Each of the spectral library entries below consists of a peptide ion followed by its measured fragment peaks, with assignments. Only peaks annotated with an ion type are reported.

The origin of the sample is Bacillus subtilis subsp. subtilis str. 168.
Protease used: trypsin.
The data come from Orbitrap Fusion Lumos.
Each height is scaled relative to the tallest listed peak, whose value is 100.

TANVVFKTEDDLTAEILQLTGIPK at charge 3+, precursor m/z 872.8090
mz=226.155, y=10, annotation=y2-H2O+
mz=242.150, y=6, annotation=int(LQ)
mz=244.165, y=100, annotation=y2+
mz=302.134, y=7, annotation=int(TAE)
mz=357.250, y=13, annotation=y3+
mz=386.203, y=8, annotation=b4+
mz=414.271, y=18, annotation=y4+
mz=485.272, y=6, annotation=b5+
mz=515.317, y=12, annotation=y5+
mz=628.403, y=15, annotation=y6+
mz=632.340, y=6, annotation=b6+
mz=708.856, y=7, annotation=b13-H2O++
mz=717.856, y=8, annotation=b13++
mz=744.372, y=9, annotation=b14-H2O++
mz=756.461, y=30, annotation=y7+
mz=817.897, y=12, annotation=b15++
mz=818.400, y=18, annotation=b15++ M+1
mz=865.440, y=6, annotation=b16-H2O++
mz=869.544, y=24, annotation=y8+
mz=874.439, y=6, annotation=b16++
mz=930.983, y=8, annotation=b17++
mz=982.628, y=9, annotation=y9+
mz=1051.555, y=18, annotation=b19++
mz=1111.669, y=11, annotation=y10+
mz=1122.083, y=12, annotation=b21-NH3++
mz=1130.587, y=9, annotation=b21++
mz=1178.627, y=8, annotation=b22-NH3++
mz=1187.129, y=23, annotation=b22++
mz=1283.754, y=6, annotation=y12+
mz=1333.663, y=8, annotation=b12+
ID confidence: confident

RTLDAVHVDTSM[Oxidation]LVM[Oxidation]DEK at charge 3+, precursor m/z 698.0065
mz=147.113, y=9, annotation=y1+
mz=258.145, y=12, annotation=y2-H2O+
mz=276.155, y=17, annotation=y2+
mz=397.219, y=62, annotation=b7++
mz=446.753, y=29, annotation=b8++
mz=486.266, y=11, annotation=b4+
mz=504.267, y=33, annotation=b9++
mz=538.218, y=12, annotation=y4+
mz=554.791, y=7, annotation=b10++
mz=557.304, y=6, annotation=b5+
mz=598.307, y=6, annotation=b11++
mz=628.377, y=9, annotation=a6+
mz=656.373, y=44, annotation=b6+
mz=662.819, y=9, annotation=b12-H2O++
mz=671.826, y=6, annotation=b12++
mz=676.674, y=100, annotation=parent-CH4SO+++
mz=692.004, y=17, annotation=parent-H2O+++
mz=692.336, y=29, annotation=parent-NH3+++
mz=728.366, y=12, annotation=b13++
mz=728.867, y=12, annotation=b13++ M+1
mz=793.431, y=10, annotation=b7+
mz=908.931, y=11, annotation=b16++
mz=909.433, y=14, annotation=b16++ M+1
mz=920.437, y=5, annotation=y8-CH4SO+
mz=984.436, y=8, annotation=y8+
mz=1085.484, y=7, annotation=y9+
mz=1136.514, y=10, annotation=y10-CH4SO+
mz=1200.510, y=15, annotation=y10+
mz=1235.580, y=8, annotation=y11-CH4SO+
mz=1299.581, y=9, annotation=y11+
ID confidence: confident

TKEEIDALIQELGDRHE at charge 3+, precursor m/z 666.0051
mz=185.128, y=8, annotation=int(AL)
mz=212.139, y=10, annotation=b2-H2O+
mz=221.114, y=7, annotation=y3++
mz=230.150, y=40, annotation=b2+
mz=258.108, y=8, annotation=int(QE)
mz=285.119, y=8, annotation=y2+
mz=300.155, y=10, annotation=int(IDA)
mz=341.181, y=9, annotation=b3-H2O+
mz=359.192, y=26, annotation=b3+
mz=363.680, y=6, annotation=y6++
mz=371.192, y=7, annotation=int(IQE)
mz=394.194, y=8, annotation=b7++
mz=413.238, y=6, annotation=int(IDAL)
mz=441.220, y=11, annotation=y3+
mz=483.224, y=6, annotation=y8-H2O++
mz=488.235, y=8, annotation=b4+
mz=492.230, y=13, annotation=y8++
mz=507.280, y=6, annotation=b9++
mz=548.772, y=12, annotation=y9++
mz=556.246, y=7, annotation=y4+
mz=601.320, y=8, annotation=b5+
mz=613.269, y=54, annotation=y5+
mz=632.322, y=21, annotation=y11-NH3++
mz=640.835, y=8, annotation=y11++
mz=660.000, y=20, annotation=parent-H2O+++
mz=698.345, y=12, annotation=y12++
mz=698.848, y=13, annotation=y12++ M+1
mz=726.352, y=32, annotation=y6+
mz=754.889, y=17, annotation=y13++
mz=787.383, y=24, annotation=b7+
mz=810.405, y=10, annotation=y14-H2O++
mz=819.410, y=17, annotation=y14++
mz=819.912, y=25, annotation=y14++ M+1
mz=855.395, y=32, annotation=y7+
mz=874.929, y=12, annotation=y15-H2O++
mz=883.930, y=100, annotation=y15++
mz=900.467, y=55, annotation=b8+
mz=966.427, y=11, annotation=y8-NH3+
mz=983.454, y=45, annotation=y8+
mz=1013.552, y=15, annotation=b9+
mz=1096.539, y=12, annotation=y9+
mz=1209.610, y=7, annotation=y10+
ID confidence: confident